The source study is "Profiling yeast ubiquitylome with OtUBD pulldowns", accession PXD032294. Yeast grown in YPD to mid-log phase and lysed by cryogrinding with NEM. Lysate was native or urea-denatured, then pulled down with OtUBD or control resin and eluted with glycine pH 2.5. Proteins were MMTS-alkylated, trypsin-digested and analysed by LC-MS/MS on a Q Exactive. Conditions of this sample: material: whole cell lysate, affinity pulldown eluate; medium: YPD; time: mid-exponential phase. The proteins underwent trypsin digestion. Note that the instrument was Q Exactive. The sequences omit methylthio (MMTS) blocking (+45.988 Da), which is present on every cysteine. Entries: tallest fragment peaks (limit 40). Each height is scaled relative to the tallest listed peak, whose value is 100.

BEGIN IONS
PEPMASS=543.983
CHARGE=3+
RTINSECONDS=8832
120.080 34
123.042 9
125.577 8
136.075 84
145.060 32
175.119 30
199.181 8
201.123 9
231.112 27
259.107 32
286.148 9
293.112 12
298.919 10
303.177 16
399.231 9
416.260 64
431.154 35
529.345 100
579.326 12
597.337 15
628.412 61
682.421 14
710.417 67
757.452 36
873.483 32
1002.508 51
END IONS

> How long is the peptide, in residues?
The peptide is 13 residues long.

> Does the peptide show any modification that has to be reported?
Modifications to report: none.

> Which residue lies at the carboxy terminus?
Residue: arginine (R).

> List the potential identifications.
#1 ERLPTLYEVLIQR	0.99

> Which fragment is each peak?
  529.345 y(4)
  136.075 Y immonium
  710.417 b(6)
  416.260 y(3)
  628.412 y(5)
  1002.508 b(8)
  757.452 y(6)
  873.483 b(7)
  175.119 y(1)
  303.177 y(2)
  597.337 b(5)
  682.421 a(6)
  579.326 b(5)-H2O
  293.112 int(YE)
  399.231 b(3)
  286.148 b(2)